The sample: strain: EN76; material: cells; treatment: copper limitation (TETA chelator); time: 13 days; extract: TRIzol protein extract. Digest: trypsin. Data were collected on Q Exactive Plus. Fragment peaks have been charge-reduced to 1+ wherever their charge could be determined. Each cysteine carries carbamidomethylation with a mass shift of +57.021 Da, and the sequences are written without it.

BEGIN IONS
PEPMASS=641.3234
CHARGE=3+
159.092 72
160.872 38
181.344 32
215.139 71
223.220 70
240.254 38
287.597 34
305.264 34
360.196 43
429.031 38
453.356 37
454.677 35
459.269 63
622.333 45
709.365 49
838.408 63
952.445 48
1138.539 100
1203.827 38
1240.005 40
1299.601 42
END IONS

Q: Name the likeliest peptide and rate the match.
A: LEKYHIWNESYVNAR
Estimated probability: 0.99

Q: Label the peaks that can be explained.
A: 159.09 = Imm-W, 215.14 = a2, 360.20 = y3, 459.27 = y4, 622.33 = y5, 709.37 = y6, 838.41 = y7, 952.45 = y8, 1138.54 = y9

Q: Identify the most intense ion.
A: Peak at m/z 1138.539, assigned y9: the last 9 residues (WNESYVNAR), charge 1+.

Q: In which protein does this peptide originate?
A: DUF1802 family protein (NVIE_3025, A0A060HUZ7), residues 100 to 114.

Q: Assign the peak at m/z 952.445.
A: That's y8 at m/z 952.445, in other words the last 8 residues (NESYVNAR), charge 1+.

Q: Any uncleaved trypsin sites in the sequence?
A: Cleavage was missed after K3, for a total of 1.